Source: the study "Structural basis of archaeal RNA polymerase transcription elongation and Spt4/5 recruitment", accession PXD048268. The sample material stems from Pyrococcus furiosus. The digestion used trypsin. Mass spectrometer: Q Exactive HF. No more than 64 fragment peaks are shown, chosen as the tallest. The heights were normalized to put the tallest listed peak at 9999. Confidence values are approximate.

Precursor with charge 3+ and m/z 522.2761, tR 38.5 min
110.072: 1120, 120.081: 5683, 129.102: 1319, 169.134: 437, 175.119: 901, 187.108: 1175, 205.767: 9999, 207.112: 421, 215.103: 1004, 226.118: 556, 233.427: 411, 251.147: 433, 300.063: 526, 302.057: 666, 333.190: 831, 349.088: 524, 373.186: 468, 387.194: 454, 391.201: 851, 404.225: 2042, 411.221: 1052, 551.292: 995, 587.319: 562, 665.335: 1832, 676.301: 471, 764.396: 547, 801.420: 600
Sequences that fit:
1) DKFPVVDVNFASAR, secure
Mods: none; Calculated mass: 1563.8045 Da; Error: +1.2 ppm; Intensity explained: 54%; Cleavages seen: 8 of 13; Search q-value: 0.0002; Observed mass: 1563.806 Da; Stretches of unproven order: D1-F3, P4-V5, V6-D7, S12-A13
Fragment assignments:
m/z 120.081: F immonium
m/z 404.225: y4
m/z 665.335: y6
m/z 187.108: int VD-28
m/z 411.221: int PVVD
m/z 215.103: int VD
m/z 551.292: y5
m/z 175.119: y1
m/z 391.201: b3
m/z 333.190: y3
m/z 801.420: b7
m/z 587.319: b5
m/z 226.118: b2-18
m/z 764.396: y7
m/z 373.186: b3-18
m/z 387.194: y4-17